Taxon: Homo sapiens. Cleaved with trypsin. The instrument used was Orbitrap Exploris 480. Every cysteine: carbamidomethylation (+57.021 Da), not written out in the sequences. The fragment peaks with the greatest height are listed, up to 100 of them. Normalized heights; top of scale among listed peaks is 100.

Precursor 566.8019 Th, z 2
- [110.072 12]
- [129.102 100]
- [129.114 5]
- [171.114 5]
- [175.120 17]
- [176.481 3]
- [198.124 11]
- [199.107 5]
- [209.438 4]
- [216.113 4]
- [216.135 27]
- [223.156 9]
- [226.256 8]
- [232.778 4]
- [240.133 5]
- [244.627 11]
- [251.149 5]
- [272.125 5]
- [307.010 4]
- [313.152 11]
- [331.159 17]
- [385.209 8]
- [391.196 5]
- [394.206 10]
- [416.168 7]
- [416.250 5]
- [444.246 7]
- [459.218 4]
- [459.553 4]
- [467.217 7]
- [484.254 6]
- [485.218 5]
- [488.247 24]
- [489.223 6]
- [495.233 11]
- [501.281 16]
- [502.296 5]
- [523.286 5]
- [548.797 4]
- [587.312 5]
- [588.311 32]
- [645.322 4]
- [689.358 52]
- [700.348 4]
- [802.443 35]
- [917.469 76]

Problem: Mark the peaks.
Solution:
175.120 y(1)
501.281 y(4)
588.311 y(5)
689.358 y(6)
802.443 y(7)
917.469 y(8)
523.286 y(9) 2+
216.135 b(2)
331.159 b(3)
444.246 b(4)
484.254 y(4)-NH3
198.124 b(2)-H2O
199.107 b(2)-NH3
313.152 b(3)-H2O
416.250 a(4)
129.114 immonium R

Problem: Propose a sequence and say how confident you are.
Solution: SKDLTSPTQR
ID confidence: almost certain
Alternatives: none found

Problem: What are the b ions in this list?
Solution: b2, b3 and b4.

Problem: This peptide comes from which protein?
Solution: Transforming growth factor beta-2 proprotein (TGFB2, P61812), residues 174 to 183.

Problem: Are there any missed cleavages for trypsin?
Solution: After K2; 1 in total.

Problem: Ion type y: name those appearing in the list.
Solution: y1, y4, y5, y6, y7, y8 and y9.